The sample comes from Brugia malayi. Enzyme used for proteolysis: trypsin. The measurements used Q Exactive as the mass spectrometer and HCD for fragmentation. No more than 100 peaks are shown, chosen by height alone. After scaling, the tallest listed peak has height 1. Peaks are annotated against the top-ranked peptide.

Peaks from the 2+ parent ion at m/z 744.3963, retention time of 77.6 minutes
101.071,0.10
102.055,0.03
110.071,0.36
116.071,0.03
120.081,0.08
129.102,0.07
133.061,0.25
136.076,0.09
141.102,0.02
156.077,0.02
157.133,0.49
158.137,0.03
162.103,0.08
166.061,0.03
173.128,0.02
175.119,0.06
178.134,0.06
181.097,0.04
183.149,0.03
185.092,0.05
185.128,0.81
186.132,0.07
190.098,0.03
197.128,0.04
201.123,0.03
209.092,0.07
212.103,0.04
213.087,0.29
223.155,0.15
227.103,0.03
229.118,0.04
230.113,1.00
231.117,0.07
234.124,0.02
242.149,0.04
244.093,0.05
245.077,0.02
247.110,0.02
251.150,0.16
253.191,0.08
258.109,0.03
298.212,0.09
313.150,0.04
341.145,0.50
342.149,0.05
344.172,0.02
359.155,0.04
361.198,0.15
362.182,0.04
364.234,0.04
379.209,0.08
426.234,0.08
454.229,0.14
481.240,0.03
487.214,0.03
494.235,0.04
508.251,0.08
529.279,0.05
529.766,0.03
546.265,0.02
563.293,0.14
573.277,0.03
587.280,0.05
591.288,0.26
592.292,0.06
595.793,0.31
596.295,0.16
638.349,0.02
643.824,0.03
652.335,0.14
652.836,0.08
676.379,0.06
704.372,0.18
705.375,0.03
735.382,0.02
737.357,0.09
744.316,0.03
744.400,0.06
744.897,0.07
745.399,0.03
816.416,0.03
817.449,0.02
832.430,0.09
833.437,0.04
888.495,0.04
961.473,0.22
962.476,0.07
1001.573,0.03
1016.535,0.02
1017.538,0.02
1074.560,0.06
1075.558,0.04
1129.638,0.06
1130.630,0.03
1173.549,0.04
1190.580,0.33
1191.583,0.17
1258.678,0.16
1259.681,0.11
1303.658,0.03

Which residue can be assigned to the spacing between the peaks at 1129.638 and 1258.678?
The peaks are 129.040 apart, matching glutamate (E) with residue mass 129.043.

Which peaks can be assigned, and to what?
y2 = 230.113 | b2 = 185.128 | y3-H2O = 341.145 | a2 = 157.133 | H immonium = 110.071 | y10 = 1190.580 | y10++ = 595.793 | y2-NH3 = 213.087 | int. PDQIH = 591.288 | y1 = 133.061 | y8-NH3 = 961.473 | int. PDQIHI = 704.372 | y10 13C = 1191.583 | b11 = 1258.678 | y10++ 13C = 596.295 | int. IH = 251.150 | int. IH-CO = 223.155 | int. LPDQ = 454.229 | y11++ = 652.335 | b11 13C = 1259.681 | Q immonium = 101.071 | y7-H2O = 832.430 | y6 = 737.357 | b3 = 298.212 | int. HIQE = 508.251 | y11++ 13C = 652.836 | int. QIH = 379.209 | precursor++ 13C = 744.897 | int. EP-H2O = 209.092 | y2 13C = 231.117 | y8-NH3 13C = 962.476 | b2 13C = 186.132 | b10 = 1129.638 | int. PDQIH 13C = 592.292 | precursor++ = 744.400 | y10-NH3++ = 587.280 | int. DQ = 244.093 | y3-H2O 13C = 342.149 | int. QI = 242.149 | int. DQIH = 494.235 | int. IHI = 364.234 | b8 = 888.495 | y10-NH3 = 1173.549 | y7-H2O 13C = 833.437 | y2-H2O = 212.103 | y3 = 359.155 | E immonium = 102.055 | y11 = 1303.658 | int. PDQIHI 13C = 705.375 | int. EP = 227.103 | y11-NH3++ = 643.824 | b9 = 1001.573 | int. QE = 258.109 | a2 13C = 158.137 | y8-NH3++ = 481.240 | precursor++ 13C2 = 745.399 | y4 = 487.214 | b6 = 638.349

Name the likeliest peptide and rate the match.
IALPDQIHIQEPN, probability 0.99

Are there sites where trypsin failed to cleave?
No missed sites.

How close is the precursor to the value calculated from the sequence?
The computed m/z is 744.3963; the error is therefore 0.0 ppm.

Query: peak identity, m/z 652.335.
The peak at m/z 652.335 comes from y11++, that is, the last 11 residues (LPDQIHIQEPN), charge 2+.

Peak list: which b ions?
b2, b3, b6, b8, b9, b10 and b11.